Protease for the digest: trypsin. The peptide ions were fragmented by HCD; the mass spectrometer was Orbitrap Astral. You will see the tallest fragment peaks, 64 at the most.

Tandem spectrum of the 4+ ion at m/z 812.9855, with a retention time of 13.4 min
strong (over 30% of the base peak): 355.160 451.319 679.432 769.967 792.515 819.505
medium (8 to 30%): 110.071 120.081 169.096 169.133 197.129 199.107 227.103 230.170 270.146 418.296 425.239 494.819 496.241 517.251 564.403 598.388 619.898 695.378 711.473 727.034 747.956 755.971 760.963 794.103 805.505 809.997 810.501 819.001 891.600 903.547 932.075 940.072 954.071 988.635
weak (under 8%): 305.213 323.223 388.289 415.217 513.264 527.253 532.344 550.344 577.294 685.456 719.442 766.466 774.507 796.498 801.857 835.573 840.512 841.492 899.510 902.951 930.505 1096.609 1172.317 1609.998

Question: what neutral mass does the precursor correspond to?
3247.913 Da. Working: subtract the proton mass 1.00728 from the m/z, then multiply by 4.

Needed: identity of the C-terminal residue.
K = lysine.

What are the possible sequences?
[TMTpro]-GVAGALRPLVQATVPATPEQPVLDLK[TMTpro]
Certainty: confident, 99%
Other candidates: n/a

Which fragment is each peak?
451.319: y1 +K[TMTpro], 564.403: y2 +L, 679.432: y3 +D, 792.515: y4 +L, 988.635: y6 +PV, 494.819: y6^2, 532.344: b3 +[TMTpro]-GVA, 619.898: b10^2, 719.442: b12^2 +QA, 769.967: b13^2 +T, 819.505: b14^2 +V, 903.547: b16^2 +PA, 954.071: b17^2 +T, 774.507: y4-H2O, 760.963: b13-H2O^2, 810.501: b14-H2O^2, 169.096: int(PA), 169.133: int(VP-CO), 197.129: int(VP), 199.107: int(TP), 227.103: int(PE), 270.146: int(PAT), 355.160: int(PEQ), 425.239: int(PVLD), 496.241: int(PATPE), 305.213: tag ion

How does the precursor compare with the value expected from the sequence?
-0.7 ppm, based on a calculated m/z of 812.9861.

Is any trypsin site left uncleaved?
No, none.

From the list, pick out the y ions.
y1, y2, y3, y4 and y6.

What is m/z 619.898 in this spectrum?
m/z 619.898 is b10^2: the first 10 residues (GVAGALRPLV), charge 2+.